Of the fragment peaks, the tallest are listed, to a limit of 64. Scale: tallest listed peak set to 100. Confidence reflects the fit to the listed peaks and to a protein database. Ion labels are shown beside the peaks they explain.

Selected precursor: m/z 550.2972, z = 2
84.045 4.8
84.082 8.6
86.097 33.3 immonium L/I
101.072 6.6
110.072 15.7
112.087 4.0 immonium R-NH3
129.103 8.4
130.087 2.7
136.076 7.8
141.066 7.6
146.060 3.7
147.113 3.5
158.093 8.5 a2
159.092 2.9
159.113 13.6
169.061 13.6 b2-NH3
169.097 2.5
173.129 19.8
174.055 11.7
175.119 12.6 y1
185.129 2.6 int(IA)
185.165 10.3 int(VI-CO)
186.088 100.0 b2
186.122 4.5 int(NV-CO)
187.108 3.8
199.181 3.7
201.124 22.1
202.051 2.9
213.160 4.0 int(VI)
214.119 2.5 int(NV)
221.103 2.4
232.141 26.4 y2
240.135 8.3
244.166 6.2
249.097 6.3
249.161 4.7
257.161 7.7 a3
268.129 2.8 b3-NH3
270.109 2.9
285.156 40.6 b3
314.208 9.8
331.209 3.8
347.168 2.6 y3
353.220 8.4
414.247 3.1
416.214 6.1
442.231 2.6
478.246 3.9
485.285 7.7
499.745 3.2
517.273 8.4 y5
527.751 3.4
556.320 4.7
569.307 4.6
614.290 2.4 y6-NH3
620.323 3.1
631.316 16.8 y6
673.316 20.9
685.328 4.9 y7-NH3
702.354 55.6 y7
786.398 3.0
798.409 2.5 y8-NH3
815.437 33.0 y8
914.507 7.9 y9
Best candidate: ANVIANGLDGR (99%)
Calculated monoisotopic mass: 1098.5782 Da
Error: +1.5 ppm
Matched intensity: 60%
Bond coverage: 8 of 10
Protein's organism: Paracoccus denitrificans
Precursor neutral mass: 1098.580 Da

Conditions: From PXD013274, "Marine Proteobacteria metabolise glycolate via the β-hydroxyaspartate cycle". The sample derives from Paracoccus denitrificans PD1222. Conditions of this sample: strain: PD1222; material: cells; time: mid-exponential phase; extract: SDS lysate, tryptic peptides (SP3). Proteins were digested with trypsin. The measurements were made on Q Exactive.